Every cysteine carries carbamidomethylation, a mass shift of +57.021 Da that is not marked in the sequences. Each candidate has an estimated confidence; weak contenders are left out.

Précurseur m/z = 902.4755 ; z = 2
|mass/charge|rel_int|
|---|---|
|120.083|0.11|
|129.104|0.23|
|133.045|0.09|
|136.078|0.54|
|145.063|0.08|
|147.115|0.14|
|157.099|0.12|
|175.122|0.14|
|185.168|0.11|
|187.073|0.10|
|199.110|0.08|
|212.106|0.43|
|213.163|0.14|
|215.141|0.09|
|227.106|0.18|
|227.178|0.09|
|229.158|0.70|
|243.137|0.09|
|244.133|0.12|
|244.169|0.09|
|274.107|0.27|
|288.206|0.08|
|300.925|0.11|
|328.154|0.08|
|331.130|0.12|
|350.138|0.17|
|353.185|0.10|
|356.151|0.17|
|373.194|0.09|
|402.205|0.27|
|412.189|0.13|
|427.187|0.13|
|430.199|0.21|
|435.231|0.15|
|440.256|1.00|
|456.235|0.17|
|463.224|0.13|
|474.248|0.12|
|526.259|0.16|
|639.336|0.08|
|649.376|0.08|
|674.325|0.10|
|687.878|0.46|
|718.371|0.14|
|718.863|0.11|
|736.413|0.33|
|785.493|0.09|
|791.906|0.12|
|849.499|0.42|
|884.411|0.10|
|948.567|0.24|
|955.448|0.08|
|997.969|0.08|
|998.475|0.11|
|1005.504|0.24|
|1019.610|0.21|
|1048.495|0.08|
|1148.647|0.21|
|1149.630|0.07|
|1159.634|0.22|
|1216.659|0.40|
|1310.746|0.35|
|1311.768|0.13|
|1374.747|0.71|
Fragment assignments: 175.122 y1+, 288.206 y2+, 649.376 y5+, 736.413 y6+, 849.499 y7+, 948.567 y8+, 1019.610 y9+, 1148.647 y10+, 1374.747 y12+, 687.878 y12++, 157.099 b2+, 244.133 b3+, 430.199 b5+, 955.448 b10+, 1310.746 y12-CH4SO+, 412.189 b5-H2O+, 129.104 a2+, 402.205 a5+, 274.107 SGE internal, 356.151 EPE internal, 427.187 PEEA internal, 526.259 PEEAV internal
Possible sequences:
#1 GVSGEPEEAVISTM[+15.9949]LLR (prob. 0.99)
Formula: C76H130N20O28S
Monoisotopic mass: 1802.9084 Da
Error: +15.5 ppm
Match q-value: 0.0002
Taxon: Carnobacterium maltaromaticum
Measured neutral mass: 1802.936 Da

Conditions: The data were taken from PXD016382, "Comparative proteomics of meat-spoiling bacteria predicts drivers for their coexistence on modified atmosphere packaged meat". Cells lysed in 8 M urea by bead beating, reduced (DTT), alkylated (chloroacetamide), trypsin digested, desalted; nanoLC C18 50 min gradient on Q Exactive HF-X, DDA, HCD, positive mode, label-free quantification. Conditions of this sample: material: bacterial cells; medium: meat simulation medium; time: exponential growth phase. Protein digestion was performed with trypsin. Spectra were acquired by HCD fragmentation; the instrument was Q Exactive HF-X.